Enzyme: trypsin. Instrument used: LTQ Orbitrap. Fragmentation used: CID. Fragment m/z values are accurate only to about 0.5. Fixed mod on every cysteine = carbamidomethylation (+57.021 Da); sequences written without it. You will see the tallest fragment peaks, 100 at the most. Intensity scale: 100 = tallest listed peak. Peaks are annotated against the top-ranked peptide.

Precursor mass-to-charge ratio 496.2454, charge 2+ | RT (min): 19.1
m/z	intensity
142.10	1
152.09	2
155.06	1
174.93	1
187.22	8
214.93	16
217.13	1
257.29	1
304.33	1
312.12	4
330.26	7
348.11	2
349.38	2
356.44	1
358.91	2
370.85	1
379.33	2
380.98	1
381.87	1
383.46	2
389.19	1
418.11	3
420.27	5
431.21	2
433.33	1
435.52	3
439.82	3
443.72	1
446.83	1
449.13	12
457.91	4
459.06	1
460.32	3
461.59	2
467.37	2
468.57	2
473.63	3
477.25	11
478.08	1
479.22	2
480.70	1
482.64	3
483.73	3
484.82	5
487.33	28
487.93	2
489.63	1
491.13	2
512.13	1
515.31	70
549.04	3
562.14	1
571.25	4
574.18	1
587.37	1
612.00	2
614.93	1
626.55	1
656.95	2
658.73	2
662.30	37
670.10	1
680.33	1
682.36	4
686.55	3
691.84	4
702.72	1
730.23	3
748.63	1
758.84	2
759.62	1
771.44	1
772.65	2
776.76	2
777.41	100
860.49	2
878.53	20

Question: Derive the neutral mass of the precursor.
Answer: 990.476 Da, found by subtracting 1.00728 from the m/z and multiplying the difference by 2.

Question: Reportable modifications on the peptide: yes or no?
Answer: Negative.

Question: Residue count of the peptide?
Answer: It contains 8 residues.

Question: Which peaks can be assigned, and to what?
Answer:
a2+ 187.22
b2+ 214.93
b3-H2O+ 312.12
b3+ 330.26
y3+ 418.11
y7++ 439.82
a4+ 449.13
b4+ 477.25
b4+ isotope 478.08
prec-H2O++ 487.33
y4+ 515.31
y5+ 662.30
y6+ 777.41
y7+ 878.53

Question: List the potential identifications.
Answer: ITDFPNER (99%)

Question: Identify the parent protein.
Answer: D-3-phosphoglycerate dehydrogenase (LNN31_03640, A0ABY6HJ54, Acetobacterium wieringae), residues 253 to 260; it is shared, with other genes numbering 2.